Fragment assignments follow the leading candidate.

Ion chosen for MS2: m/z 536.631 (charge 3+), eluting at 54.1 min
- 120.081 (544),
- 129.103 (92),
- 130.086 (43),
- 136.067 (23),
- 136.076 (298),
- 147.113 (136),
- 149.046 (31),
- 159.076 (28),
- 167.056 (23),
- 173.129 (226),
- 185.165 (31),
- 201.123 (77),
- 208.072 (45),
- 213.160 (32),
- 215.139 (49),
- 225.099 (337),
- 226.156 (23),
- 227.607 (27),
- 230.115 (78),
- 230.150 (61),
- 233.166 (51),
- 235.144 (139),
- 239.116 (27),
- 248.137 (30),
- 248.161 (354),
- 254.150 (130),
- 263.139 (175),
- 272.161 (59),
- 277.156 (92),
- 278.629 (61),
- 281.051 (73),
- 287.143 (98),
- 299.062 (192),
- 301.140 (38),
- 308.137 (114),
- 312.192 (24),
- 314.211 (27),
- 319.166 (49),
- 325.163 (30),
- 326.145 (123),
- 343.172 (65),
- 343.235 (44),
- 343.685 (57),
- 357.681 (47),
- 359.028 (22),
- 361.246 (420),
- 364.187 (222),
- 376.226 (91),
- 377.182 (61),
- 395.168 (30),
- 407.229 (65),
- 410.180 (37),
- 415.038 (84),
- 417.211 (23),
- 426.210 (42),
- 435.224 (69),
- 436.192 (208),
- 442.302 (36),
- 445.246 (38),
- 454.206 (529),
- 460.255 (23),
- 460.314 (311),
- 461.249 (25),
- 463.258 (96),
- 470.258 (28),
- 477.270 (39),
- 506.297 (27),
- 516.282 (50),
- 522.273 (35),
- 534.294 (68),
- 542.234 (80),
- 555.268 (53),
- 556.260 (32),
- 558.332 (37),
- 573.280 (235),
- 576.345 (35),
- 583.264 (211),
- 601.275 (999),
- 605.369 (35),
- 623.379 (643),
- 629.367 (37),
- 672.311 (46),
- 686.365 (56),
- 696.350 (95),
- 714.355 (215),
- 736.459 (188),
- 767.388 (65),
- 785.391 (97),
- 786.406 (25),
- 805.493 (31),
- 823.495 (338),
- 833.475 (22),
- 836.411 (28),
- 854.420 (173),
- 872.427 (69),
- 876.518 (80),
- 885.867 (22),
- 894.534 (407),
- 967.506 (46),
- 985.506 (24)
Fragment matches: 147.113 (y1), 248.161 (y2), 361.246 (y3), 460.314 (y4), 623.379 (y5), 312.192 (y5^2), 736.459 (y6), 823.495 (y7), 894.534 (y8), 225.099 (b2), 326.145 (b3), 454.206 (b4), 227.607 (b4^2), 601.275 (b5), 301.140 (b5^2), 714.355 (b6), 357.681 (b6^2), 785.391 (b7), 872.427 (b8), 985.506 (b9), 129.103 (y1-18), 130.086 (y1-17), 230.150 (y2-18), 343.235 (y3-18), 442.302 (y4-18), 605.369 (y5-18), 876.518 (y8-18), 308.137 (b3-18), 436.192 (b4-18), 583.264 (b5-18), 696.350 (b6-18), 767.388 (b7-18), 854.420 (b8-18), 967.506 (b9-18), 426.210 (a4), 573.280 (a5), 686.365 (a6), 159.076 (internal AS), 173.129 (internal SL-28), 185.165 (internal VL-28), 201.123 (internal SL), 213.160 (internal VL), 215.139 (internal LT), 230.115 (internal TQ), 235.144 (internal YV-28), 239.116 (internal HT), 254.150 (internal LAS-18), 263.139 (internal YV), 272.161 (internal LAS), 277.156 (internal LY), 314.211 (internal VLT), 364.187 (internal SLY), 376.226 (internal LYV), 377.182 (internal TQF), 435.224 (internal ASLY), 460.255 (internal QFLA), 463.258 (internal SLYV), 477.270 (internal YVLT), 120.081 (Imm-F), 136.076 (Imm-Y)
Likeliest peptide: SHTQFLASLYVLTK, probability 99%
PTMs: none
Formula: C75H118N18O21
Theoretical neutral mass: 1606.8719 Da
Explained intensity: 84%
Backbone bonds with an ion: 12 of 13
Source protein: Elongation factor Tu (FUG_LOCUS122190, A0A2H3HLZ4)
Residues: 347-360
Taxon: Gibberella zeae
Measured neutral mass: 1606.871 Da
Residues whose order the peaks leave open: S1-H2

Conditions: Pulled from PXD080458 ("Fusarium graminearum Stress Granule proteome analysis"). The sample comes from Fusarium graminearum. The study characterises heat shock-induced stress granule-like structures in the wheat pathogen Fusarium graminearum, using purification followed by RNA-seq and proteomics. Proteins in the stress granule-enriched fraction were compared with whole-cell lysate under heat shock to find putative stress granule components, such as the mRNA export factor FgYra1. Conditions of this sample: extract: stress granule-enriched fraction. Digestion: trypsin. The mass spectrometer used for acquisition was Q Exactive.